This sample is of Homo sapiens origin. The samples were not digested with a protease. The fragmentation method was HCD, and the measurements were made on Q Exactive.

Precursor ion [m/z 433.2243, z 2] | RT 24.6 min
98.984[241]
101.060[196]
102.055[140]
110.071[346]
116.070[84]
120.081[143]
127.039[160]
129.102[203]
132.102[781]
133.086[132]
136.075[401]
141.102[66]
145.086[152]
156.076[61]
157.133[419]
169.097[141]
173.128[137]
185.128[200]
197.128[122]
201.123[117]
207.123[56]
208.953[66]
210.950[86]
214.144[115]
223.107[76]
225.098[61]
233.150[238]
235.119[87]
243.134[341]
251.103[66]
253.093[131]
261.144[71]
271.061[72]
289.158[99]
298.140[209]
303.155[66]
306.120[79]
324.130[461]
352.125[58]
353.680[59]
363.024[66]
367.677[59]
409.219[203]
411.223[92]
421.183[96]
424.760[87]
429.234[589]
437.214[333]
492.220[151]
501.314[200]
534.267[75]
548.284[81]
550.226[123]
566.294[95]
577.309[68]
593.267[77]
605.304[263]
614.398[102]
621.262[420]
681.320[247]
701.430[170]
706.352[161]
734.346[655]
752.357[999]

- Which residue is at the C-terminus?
  Residue: leucine or isoleucine (L/I).

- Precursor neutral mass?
  864.434 Da, found by subtracting 1.00728 from the m/z and multiplying the difference by 2.

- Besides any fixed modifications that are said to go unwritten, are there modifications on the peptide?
  Modifications to report: none.

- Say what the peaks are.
  132.102 = y1 +L; 261.144 = y2 +E; 429.234 = y4 +PA; 566.294 = y5 +H; 681.320 = y6 +D; 752.357 = y7 +A; 185.128 = b2 +IA; 437.214 = b4 +DH; 534.267 = b5 +P; 605.304 = b6 +A; 303.155 = b6^2; 734.346 = b7 +E; 367.677 = b7^2; 243.134 = y2-H2O; 411.223 = y4-H2O; 548.284 = y5-H2O; 157.133 = a2; 409.219 = a4; 577.309 = a6; 706.352 = a7; 141.102 = internal-PA-CO; 169.097 = internal-PA; 207.123 = internal-HP-CO; 225.098 = internal-DH-CO; 235.119 = internal-HP; 253.093 = internal-DH; 298.140 = internal-PAE; 324.130 = internal-ADH; 421.183 = internal-ADHP; 102.055 = Imm-E; 110.071 = Imm-H

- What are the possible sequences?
  1. IADHPAEL - 0.99